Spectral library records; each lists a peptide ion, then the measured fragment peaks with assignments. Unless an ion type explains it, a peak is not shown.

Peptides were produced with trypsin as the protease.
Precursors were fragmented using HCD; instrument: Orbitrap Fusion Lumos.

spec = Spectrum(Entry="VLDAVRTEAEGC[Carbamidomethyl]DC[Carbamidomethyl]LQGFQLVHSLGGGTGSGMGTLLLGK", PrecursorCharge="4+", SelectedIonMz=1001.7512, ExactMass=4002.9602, ions=[(185.164, 29, "a2"), (204.134, 28, "y2"), (213.160, 23, "b2"), (317.218, 24, "y3"), (430.304, 14, "y4"), (701.458, 40, "y7"), (708.830, 12, "b13^2"), (884.489, 25, "b8"), (889.515, 36, "y9"), (909.425, 12, "b16^2"), (927.996, 15, "y20^2"), (955.514, 24, "b9"), (976.562, 27, "y10"), (992.042, 18, "y21^2"), (1033.578, 49, "y11"), (1065.574, 19, "y22^2"), (1084.576, 56, "b10"), (1085.579, 68, "y23-NH3^2"), (1094.091, 100, "y23^2"), (1141.603, 20, "b11"), (1149.611, 60, "y24-NH3^2"), (1158.118, 63, "y24^2"), (1214.656, 25, "y25^2"), (1301.606, 21, "b12"), (1305.688, 34, "y15"), (1350.165, 18, "b24^2"), (1416.646, 14, "b13")])
Match confidence: 0.99

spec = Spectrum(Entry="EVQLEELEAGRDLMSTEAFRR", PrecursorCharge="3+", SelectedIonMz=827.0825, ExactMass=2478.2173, ions=[(175.120, 13, "y1"), (201.124, 13, "a2"), (229.119, 4, "b2"), (275.168, 9, "y4^2"), (339.168, 10, "b3-H2O"), (357.178, 14, "b3"), (433.210, 7, "int(LMST)"), (555.790, 25, "y9^2"), (751.046, 19, "y19^3"), (755.385, 10, "y13^2"), (784.071, 8, "y20^3"), (819.909, 5, "y14^2"), (821.081, 60, "prec-H2O^3"), (821.414, 100, "prec-NH3^3"), (867.937, 4, "y15-NH3^2"), (876.448, 7, "y15^2"), (932.463, 6, "y16-NH3^2"), (940.982, 8, "y16^2"), (941.476, 11, "y16^2 M+1"), (970.476, 5, "b8"), (996.978, 12, "y17-NH3^2"), (1005.495, 17, "y17^2"), (1053.522, 5, "y18-NH3^2"), (1054.026, 9, "y18-NH3^2 M+1"), (1062.030, 15, "y18^2"), (1117.561, 10, "y19-NH3^2"), (1153.073, 9, "b20^2"), (1369.664, 14, "b12")])
Match confidence: 0.99

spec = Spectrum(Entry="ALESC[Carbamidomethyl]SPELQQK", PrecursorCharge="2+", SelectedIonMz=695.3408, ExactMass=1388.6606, ions=[(147.113, 10, "y1"), (157.134, 70, "a2"), (185.130, 63, "b2"), (275.172, 16, "y2"), (314.172, 16, "b3"), (401.206, 15, "b4"), (403.228, 10, "y3"), (516.320, 13, "y4"), (742.413, 100, "y6"), (829.443, 83, "y7"), (989.480, 38, "y8"), (1076.504, 99, "y9"), (1187.535, 17, "y10-H2O"), (1205.550, 60, "y10")])
Match confidence: 0.99